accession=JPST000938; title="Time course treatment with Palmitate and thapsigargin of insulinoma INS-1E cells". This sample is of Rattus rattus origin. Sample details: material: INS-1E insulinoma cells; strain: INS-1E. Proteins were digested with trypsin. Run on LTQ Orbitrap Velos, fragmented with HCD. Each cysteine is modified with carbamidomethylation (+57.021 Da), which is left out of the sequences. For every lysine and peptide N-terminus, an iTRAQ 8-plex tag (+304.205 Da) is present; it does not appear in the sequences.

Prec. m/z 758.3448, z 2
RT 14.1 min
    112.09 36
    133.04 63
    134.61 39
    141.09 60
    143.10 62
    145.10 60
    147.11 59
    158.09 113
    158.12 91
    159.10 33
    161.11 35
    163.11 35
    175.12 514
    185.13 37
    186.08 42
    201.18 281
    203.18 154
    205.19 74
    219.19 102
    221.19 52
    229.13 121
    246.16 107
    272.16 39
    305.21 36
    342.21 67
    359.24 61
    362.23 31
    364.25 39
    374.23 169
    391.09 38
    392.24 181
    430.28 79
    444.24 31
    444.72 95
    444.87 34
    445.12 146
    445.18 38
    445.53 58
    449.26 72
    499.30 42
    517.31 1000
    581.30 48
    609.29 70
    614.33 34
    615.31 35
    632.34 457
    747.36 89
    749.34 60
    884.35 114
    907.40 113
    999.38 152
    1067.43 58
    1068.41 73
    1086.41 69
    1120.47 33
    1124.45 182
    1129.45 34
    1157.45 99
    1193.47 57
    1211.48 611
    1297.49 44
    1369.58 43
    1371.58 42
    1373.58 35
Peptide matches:
1. SGCCDDSALAR (99%)
Modifications: only the fixed ones; Monoisotopic mass: 1514.6760 Da; Error: -0.6 ppm; Explained intensity: 62%; Source protein: Calmodulin regulated spectrin-associated protein family, member 3 (Camsap3, A0A8I6AHT4); Protein positions: 1052-1062; Order taken from the database: none
Peak labels: 175.12 (y1) | 246.16 (y2) | 359.24 (y3) | 430.28 (y4) | 517.31 (y5) | 632.34 (y6) | 747.36 (y7) | 907.40 (y8) | 1067.43 (y9) | 1124.45 (y10) | 392.24 (b1) | 449.26 (b2) | 609.29 (b3) | 884.35 (b5) | 999.38 (b6) | 1086.41 (b7) | 1157.45 (b8) | 158.09 (y1-NH3) | 229.13 (y2-NH3) | 342.21 (y3-NH3) | 499.30 (y5-H2O) | 614.33 (y6-H2O) | 615.31 (y6-NH3) | 1068.41 (b7-H2O) | 364.25 (a1) | 581.30 (a3) | 1129.45 (a8) | 749.34 (prec-H2O++) | 185.13 (internal-AL) | 272.16 (internal-SAL) | 391.09 (internal-CDD) | 112.09 (imm(R-NH3)) | 133.04 (imm(C(cam))) | 305.21 (whole tag)